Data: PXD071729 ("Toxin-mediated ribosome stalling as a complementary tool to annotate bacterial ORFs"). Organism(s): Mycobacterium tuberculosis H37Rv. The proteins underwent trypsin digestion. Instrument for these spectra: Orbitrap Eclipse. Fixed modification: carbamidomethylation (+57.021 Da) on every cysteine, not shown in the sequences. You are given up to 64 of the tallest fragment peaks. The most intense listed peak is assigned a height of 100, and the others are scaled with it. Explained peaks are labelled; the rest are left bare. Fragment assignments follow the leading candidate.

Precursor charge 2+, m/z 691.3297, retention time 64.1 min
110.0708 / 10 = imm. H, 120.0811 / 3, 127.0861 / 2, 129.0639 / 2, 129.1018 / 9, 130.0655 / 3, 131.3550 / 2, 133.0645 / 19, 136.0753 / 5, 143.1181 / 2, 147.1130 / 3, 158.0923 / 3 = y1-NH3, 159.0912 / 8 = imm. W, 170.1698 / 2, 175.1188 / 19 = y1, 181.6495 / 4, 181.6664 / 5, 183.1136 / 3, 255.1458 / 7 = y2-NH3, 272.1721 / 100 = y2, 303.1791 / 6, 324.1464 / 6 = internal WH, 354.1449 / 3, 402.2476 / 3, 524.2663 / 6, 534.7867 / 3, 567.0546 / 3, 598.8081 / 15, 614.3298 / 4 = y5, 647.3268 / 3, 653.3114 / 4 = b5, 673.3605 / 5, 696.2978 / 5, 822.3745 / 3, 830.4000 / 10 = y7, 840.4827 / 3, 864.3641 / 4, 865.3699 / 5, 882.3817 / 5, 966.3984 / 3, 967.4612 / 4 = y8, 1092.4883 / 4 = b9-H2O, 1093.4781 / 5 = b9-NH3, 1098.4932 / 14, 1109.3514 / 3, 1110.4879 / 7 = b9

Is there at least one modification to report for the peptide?
None.

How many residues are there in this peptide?
11 amino acid residues.

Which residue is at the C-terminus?
R (arginine).

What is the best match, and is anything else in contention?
{"IDWHTDLNDPR": "99%"}

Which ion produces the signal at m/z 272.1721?
That's y2 at m/z 272.1721, in other words the last 2 residues (PR), charge 1+.

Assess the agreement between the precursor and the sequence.
Taking 691.3284 as the calculated m/z, the error equals +1.9 ppm.

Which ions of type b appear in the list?
b5 and b9.